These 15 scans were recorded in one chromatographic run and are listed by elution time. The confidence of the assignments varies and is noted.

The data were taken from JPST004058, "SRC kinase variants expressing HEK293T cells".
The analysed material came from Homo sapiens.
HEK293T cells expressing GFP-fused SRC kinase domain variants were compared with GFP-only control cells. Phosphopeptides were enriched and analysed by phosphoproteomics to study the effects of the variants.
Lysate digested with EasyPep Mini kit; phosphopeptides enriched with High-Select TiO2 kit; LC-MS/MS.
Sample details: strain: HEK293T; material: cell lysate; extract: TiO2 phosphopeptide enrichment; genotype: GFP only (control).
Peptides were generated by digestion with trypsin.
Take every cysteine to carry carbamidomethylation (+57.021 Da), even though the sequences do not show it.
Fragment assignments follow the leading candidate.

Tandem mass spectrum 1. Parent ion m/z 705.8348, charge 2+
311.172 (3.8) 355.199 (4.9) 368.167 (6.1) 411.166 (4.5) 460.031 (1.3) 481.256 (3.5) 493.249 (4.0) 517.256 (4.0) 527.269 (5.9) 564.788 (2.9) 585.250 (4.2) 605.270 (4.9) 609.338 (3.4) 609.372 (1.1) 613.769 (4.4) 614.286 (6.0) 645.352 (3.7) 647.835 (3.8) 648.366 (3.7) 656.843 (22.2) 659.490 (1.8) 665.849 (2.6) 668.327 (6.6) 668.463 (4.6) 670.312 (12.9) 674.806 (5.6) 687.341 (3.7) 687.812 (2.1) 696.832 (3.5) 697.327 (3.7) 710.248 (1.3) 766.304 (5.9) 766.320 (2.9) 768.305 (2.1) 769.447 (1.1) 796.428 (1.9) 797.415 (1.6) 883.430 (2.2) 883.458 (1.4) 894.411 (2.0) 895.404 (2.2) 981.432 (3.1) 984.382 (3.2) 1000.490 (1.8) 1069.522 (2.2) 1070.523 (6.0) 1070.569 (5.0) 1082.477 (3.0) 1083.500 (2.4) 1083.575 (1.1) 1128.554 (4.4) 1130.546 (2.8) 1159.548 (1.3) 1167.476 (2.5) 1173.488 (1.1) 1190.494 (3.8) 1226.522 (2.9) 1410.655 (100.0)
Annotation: no assignments
Possible peptides: none found
Precursor neutral mass: 1409.655 Da

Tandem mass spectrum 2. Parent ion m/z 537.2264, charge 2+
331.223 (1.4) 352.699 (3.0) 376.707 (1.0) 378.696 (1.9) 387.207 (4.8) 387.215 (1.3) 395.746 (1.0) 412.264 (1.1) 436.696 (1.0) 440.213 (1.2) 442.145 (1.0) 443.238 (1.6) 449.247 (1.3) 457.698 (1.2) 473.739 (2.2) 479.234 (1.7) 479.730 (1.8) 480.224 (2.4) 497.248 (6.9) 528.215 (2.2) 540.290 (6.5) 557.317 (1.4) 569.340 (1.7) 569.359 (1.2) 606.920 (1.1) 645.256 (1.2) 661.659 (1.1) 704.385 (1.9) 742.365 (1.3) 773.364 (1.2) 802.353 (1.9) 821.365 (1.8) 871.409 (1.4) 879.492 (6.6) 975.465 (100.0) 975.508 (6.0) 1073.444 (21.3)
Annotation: y2+ +RR 331.223 | y4+ +PE 557.317 | y5+ +F 704.385 | y5++ 352.699 | y3-NH3+ 443.238 | y4-NH3+ 540.290 | y6-H3PO4++ 387.207 | b6-H3PO4+ 645.256 | parent-H2O++ 528.215 | parent+ 1073.444
Possible peptides:
* SDS[+79.9663]FPERR - 0.60
* S[+79.9663]DSFPERR - 0.10
Precursor neutral mass: 1072.438 Da

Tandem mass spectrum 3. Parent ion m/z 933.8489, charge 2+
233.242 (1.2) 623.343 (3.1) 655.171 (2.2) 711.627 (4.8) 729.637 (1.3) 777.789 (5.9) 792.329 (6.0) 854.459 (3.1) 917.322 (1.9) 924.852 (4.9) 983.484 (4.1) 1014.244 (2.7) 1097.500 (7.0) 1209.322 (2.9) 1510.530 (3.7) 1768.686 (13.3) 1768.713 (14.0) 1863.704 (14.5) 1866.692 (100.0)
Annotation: no assignments
Possible peptides: unknown
Precursor neutral mass: 1865.683 Da

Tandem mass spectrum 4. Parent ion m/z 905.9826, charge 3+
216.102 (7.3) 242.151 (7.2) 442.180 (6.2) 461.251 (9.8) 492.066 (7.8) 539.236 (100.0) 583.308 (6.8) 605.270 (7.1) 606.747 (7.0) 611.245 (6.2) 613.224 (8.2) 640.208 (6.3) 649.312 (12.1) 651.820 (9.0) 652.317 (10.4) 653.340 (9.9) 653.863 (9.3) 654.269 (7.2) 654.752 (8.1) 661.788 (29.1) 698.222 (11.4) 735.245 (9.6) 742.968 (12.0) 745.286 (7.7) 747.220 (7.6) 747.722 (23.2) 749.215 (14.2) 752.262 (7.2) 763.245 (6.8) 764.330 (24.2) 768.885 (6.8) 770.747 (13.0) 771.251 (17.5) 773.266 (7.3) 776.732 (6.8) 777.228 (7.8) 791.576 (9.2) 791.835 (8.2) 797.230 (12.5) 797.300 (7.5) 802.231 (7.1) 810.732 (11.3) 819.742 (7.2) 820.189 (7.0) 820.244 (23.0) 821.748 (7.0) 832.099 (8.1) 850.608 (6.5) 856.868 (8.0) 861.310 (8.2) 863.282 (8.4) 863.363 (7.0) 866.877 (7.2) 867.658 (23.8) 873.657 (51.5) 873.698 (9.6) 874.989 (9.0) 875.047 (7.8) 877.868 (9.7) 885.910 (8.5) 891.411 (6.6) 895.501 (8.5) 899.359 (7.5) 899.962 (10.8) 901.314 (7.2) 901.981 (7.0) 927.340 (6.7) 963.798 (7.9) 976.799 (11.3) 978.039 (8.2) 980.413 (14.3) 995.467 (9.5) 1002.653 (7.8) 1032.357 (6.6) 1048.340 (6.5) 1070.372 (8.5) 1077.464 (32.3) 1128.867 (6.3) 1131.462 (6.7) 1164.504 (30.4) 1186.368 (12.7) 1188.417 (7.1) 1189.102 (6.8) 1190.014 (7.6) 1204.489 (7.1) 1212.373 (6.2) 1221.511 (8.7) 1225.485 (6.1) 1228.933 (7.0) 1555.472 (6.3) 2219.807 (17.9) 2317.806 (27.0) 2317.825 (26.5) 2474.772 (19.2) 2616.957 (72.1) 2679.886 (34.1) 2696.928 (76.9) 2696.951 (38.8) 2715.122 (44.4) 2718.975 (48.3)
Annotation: no assignments
Possible peptides: unidentified
Precursor neutral mass: 2714.926 Da

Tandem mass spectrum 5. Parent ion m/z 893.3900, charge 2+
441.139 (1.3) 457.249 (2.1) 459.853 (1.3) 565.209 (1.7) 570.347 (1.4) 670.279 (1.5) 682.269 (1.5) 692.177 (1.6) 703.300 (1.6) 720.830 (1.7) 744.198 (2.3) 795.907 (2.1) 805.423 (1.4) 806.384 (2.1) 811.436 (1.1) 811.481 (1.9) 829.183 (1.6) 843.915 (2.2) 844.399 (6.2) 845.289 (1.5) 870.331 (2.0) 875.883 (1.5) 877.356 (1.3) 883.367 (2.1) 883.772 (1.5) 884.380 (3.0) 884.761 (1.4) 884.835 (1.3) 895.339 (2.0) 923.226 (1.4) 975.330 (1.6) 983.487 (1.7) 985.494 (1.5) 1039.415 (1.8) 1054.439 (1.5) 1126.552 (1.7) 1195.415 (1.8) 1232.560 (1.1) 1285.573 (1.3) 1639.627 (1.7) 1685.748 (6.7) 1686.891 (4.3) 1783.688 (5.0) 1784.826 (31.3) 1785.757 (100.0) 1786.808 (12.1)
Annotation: no assignments
Possible peptides: no peptide assigned
Precursor neutral mass: 1784.765 Da

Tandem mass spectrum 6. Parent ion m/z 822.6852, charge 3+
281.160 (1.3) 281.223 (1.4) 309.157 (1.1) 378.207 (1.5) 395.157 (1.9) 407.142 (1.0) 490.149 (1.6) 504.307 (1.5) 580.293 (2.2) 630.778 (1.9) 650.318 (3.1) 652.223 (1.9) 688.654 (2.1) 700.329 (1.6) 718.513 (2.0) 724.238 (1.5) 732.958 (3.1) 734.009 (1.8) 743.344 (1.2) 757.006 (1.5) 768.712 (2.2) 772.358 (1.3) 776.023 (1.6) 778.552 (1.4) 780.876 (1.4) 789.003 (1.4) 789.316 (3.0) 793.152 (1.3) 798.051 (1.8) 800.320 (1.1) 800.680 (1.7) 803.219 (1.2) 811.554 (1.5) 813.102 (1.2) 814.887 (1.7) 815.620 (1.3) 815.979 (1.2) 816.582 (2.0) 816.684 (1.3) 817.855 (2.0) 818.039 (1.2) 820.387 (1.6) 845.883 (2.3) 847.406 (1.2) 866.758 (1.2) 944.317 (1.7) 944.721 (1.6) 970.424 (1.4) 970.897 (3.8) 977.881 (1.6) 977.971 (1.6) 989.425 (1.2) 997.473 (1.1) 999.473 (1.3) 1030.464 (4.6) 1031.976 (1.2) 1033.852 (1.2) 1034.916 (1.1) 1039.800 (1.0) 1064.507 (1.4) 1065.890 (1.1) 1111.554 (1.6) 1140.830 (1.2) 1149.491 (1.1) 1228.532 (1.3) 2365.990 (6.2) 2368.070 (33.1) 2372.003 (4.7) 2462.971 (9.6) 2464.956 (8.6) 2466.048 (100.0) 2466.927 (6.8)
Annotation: no assignments
Possible peptides: no reliable match
Precursor neutral mass: 2465.034 Da

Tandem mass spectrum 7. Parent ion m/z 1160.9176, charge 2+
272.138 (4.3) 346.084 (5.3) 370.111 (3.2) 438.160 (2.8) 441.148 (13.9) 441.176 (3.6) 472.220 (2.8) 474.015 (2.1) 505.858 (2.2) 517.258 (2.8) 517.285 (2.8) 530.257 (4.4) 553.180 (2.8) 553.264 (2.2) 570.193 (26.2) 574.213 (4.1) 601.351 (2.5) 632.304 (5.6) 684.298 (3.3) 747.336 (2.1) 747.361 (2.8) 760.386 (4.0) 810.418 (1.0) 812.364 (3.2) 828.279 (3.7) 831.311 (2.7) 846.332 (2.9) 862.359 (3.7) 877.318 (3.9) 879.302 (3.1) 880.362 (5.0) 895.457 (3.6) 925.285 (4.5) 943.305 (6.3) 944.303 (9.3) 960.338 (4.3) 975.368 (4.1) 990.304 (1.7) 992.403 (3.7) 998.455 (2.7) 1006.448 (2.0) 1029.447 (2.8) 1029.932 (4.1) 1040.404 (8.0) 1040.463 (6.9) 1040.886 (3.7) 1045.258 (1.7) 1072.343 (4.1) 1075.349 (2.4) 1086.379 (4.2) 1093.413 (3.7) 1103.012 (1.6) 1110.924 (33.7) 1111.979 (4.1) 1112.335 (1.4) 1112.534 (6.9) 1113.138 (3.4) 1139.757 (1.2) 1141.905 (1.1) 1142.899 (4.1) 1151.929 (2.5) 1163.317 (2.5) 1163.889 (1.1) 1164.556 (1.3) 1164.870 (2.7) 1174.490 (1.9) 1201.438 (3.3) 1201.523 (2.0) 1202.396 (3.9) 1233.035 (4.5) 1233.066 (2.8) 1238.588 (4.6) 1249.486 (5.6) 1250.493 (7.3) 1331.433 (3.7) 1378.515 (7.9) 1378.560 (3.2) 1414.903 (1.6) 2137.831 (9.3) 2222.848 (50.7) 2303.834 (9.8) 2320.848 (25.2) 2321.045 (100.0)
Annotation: no assignments
Possible peptides: no peptide assigned
Precursor neutral mass: 2319.821 Da

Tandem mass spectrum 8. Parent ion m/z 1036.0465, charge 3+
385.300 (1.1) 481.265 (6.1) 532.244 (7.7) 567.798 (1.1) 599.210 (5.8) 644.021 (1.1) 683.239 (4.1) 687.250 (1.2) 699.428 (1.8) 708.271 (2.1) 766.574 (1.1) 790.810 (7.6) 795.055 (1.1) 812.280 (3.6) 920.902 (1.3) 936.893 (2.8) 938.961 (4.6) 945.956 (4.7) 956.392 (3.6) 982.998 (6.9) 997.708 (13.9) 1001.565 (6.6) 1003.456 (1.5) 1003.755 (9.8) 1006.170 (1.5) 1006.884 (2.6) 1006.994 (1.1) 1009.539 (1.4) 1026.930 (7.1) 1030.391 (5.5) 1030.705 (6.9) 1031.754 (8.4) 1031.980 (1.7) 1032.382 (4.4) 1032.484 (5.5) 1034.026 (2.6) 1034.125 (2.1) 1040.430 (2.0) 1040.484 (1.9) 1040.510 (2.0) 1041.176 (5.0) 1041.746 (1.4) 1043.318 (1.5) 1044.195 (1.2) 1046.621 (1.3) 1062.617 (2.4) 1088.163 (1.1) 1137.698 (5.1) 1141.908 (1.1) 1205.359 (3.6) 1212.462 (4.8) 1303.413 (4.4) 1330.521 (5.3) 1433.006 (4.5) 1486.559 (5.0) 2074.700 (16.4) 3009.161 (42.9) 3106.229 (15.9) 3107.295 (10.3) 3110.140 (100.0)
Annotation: no assignments
Possible peptides: not identified
Precursor neutral mass: 3105.118 Da

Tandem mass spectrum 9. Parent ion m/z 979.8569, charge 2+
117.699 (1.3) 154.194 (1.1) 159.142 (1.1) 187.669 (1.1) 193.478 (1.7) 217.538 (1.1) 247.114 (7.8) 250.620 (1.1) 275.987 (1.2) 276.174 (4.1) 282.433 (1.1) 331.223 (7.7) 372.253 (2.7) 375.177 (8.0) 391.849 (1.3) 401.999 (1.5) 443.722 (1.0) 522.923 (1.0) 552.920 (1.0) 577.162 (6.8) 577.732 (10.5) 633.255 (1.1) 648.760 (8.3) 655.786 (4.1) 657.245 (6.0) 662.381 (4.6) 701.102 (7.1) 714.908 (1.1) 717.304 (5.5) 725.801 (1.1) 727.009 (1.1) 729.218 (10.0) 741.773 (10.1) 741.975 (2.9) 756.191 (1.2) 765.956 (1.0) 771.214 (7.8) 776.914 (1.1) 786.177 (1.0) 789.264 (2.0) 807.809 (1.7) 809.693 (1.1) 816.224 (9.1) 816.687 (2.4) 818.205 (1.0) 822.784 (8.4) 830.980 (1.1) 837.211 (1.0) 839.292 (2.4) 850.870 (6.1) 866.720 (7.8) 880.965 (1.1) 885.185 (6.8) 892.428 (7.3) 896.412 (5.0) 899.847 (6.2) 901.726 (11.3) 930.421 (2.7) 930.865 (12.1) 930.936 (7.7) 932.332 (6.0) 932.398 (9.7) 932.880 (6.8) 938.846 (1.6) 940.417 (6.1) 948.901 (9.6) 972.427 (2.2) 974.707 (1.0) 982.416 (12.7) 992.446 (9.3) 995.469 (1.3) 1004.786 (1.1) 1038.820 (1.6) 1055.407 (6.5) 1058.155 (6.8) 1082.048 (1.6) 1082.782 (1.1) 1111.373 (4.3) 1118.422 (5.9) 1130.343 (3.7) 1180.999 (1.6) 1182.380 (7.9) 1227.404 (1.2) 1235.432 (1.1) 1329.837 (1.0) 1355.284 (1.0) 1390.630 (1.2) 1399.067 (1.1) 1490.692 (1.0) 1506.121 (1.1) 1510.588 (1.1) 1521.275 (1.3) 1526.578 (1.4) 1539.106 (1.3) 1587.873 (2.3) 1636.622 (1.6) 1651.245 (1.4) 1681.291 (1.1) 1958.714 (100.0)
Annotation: no assignments
Possible peptides: no confident match
Precursor neutral mass: 1957.699 Da

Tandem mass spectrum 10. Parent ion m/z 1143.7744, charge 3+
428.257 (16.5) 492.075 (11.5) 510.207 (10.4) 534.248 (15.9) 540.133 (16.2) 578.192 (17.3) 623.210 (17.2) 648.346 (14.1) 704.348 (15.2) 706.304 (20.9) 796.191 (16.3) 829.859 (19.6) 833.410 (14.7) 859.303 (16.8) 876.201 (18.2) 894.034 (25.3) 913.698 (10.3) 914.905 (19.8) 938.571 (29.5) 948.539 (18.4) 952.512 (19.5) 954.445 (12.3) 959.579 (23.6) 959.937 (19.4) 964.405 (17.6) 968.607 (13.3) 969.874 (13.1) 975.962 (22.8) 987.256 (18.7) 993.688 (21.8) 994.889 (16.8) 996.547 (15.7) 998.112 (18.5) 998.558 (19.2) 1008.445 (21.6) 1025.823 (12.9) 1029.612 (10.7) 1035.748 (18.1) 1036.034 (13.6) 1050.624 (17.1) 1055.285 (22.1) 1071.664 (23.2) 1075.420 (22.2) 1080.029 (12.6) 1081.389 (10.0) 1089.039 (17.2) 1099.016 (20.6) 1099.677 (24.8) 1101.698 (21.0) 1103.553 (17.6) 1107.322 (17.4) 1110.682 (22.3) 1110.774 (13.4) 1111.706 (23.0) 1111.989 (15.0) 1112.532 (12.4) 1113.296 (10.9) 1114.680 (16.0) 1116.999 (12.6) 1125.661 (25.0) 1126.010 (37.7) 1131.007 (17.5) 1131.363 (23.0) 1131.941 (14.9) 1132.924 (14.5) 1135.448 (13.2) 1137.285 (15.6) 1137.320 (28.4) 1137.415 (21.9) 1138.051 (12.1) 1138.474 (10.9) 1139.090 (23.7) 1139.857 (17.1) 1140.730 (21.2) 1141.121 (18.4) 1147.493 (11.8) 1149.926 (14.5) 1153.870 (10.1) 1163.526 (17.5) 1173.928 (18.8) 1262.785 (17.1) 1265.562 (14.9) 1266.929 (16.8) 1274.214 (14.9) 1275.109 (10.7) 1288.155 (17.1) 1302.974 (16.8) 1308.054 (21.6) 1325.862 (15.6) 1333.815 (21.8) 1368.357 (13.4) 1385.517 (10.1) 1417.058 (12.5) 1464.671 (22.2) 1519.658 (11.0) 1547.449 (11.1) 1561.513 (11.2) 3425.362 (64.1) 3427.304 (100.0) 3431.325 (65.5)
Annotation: no assignments
Possible peptides: none found
Precursor neutral mass: 3428.301 Da

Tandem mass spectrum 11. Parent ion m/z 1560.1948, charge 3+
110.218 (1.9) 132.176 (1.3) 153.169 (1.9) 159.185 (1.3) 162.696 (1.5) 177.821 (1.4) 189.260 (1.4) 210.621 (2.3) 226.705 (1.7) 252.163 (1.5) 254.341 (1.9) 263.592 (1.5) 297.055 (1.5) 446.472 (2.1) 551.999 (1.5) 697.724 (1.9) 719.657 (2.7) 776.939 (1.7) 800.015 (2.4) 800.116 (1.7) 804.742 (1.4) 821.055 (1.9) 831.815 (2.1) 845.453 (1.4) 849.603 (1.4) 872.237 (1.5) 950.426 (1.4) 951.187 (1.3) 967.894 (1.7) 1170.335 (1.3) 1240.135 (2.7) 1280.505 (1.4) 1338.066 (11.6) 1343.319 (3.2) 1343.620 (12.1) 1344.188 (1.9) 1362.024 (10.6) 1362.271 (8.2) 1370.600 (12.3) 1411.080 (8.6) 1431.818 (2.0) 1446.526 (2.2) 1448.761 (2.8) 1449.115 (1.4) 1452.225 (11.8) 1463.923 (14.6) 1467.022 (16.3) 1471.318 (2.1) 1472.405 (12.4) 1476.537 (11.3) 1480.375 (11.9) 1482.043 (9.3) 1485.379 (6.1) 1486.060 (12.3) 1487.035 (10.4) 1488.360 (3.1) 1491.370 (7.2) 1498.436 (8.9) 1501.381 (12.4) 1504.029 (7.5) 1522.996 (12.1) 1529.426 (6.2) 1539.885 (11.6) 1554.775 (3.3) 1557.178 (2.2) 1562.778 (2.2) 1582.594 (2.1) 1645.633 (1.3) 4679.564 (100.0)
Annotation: no assignments
Possible peptides: unidentified
Precursor neutral mass: 4677.563 Da

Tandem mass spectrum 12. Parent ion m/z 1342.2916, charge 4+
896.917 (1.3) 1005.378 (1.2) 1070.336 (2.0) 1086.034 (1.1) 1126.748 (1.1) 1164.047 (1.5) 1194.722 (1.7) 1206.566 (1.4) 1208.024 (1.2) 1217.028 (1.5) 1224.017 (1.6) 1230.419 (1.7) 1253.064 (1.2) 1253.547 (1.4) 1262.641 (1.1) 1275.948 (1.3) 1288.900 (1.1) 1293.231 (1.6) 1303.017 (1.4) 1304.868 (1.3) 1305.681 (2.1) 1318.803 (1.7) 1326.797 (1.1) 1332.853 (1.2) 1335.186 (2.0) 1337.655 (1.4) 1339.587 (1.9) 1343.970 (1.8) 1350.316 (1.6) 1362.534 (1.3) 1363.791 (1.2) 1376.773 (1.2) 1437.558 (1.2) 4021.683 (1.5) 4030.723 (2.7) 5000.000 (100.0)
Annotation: no assignments
Possible peptides: none found
Precursor neutral mass: 5365.137 Da

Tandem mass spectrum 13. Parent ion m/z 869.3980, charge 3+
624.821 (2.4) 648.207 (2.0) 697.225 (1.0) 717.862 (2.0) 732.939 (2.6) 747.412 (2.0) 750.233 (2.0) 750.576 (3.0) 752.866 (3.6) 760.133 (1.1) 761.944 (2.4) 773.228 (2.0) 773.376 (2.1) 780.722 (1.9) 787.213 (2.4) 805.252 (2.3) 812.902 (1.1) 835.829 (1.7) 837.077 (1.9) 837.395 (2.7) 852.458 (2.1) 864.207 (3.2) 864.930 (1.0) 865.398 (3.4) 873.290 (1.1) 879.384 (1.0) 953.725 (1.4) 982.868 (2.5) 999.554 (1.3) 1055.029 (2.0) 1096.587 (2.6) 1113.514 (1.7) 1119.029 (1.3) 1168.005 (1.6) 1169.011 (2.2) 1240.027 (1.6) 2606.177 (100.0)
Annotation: y8+ 852.458 | y10+ +PF 1096.587 | b7+ 873.290 | b20++ 1168.005 | b20-H3PO4++ 1119.029 | parent+ 2606.177
Possible peptides:
* KPS[+79.9663]PSES[+79.9663]PEPWKPFPAVSPEPR - 0.25
* KPS[+79.9663]PS[+79.9663]ESPEPWKPFPAVSPEPR - 0.10
* KPSPS[+79.9663]ES[+79.9663]PEPWKPFPAVSPEPR - 0.05
Precursor neutral mass: 2605.172 Da

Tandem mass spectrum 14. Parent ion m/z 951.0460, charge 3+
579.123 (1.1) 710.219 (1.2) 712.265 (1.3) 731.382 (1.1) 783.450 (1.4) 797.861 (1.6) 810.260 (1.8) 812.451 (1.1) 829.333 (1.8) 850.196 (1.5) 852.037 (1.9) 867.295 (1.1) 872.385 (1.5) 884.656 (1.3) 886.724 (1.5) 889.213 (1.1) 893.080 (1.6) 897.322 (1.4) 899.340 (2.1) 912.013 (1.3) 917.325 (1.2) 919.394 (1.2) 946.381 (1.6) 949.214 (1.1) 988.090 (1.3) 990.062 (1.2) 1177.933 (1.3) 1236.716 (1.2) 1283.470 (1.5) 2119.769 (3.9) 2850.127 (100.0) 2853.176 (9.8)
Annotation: no assignments
Possible peptides: no reliable match
Precursor neutral mass: 2850.116 Da

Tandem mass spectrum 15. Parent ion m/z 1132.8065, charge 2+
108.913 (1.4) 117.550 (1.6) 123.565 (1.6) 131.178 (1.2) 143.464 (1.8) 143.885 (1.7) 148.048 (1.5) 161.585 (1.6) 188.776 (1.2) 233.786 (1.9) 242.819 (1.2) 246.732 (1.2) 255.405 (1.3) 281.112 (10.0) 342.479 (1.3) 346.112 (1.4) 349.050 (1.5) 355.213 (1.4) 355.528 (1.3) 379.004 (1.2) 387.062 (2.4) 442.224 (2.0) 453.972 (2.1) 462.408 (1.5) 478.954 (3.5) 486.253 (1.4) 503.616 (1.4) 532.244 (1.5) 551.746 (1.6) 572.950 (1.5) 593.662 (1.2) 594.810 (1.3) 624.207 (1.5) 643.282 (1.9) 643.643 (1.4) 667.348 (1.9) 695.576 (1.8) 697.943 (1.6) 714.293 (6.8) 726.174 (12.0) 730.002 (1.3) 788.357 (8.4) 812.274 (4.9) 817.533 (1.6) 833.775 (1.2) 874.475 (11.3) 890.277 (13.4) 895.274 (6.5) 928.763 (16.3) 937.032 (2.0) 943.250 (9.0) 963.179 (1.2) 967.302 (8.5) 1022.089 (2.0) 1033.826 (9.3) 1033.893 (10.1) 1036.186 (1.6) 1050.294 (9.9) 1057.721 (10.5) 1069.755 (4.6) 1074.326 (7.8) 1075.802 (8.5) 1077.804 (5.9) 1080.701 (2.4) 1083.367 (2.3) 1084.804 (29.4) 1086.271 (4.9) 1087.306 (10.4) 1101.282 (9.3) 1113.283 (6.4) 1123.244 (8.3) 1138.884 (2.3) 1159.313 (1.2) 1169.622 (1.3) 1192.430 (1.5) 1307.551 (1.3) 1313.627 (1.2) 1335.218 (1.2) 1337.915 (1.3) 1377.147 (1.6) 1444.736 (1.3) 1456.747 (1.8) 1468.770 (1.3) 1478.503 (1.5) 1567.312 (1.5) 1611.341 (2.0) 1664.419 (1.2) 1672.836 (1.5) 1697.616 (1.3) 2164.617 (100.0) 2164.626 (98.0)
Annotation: no assignments
Possible peptides: unidentified
Precursor neutral mass: 2263.598 Da